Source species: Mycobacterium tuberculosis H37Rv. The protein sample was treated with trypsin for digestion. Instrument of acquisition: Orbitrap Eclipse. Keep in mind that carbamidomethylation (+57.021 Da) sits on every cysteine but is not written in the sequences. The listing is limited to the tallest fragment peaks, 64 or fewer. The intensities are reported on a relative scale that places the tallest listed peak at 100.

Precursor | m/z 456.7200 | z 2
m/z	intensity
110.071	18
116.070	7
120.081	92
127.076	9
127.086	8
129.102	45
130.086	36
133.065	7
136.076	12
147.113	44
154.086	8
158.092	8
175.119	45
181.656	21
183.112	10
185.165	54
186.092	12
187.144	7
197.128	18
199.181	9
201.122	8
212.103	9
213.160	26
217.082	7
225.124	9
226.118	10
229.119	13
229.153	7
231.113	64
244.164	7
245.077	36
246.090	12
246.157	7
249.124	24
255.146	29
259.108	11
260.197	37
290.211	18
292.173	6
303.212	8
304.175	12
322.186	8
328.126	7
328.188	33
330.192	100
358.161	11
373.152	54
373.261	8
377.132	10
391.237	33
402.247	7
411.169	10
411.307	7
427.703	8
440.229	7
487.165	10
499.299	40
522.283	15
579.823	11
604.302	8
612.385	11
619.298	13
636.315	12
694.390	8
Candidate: EFNMMLK (98%)
Mass error: +1.0 ppm
Intensity explained: 34%
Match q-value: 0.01
From protein: Glycine--tRNA ligase (glyQS, P9WFV7)
Measured neutral mass: 911.425 Da
Stretches of unproven order: E1-F2
Annotation: 147.113 y1, 260.197 y2, 391.237 y3, 522.283 y4, 636.315 y5, 129.102 y1-H2O, 130.086 y1-NH3, 619.298 y5-NH3, 259.108 b2-H2O, 373.152 b3-H2O, 249.124 a2, 377.132 NMM internal, 120.081 imm F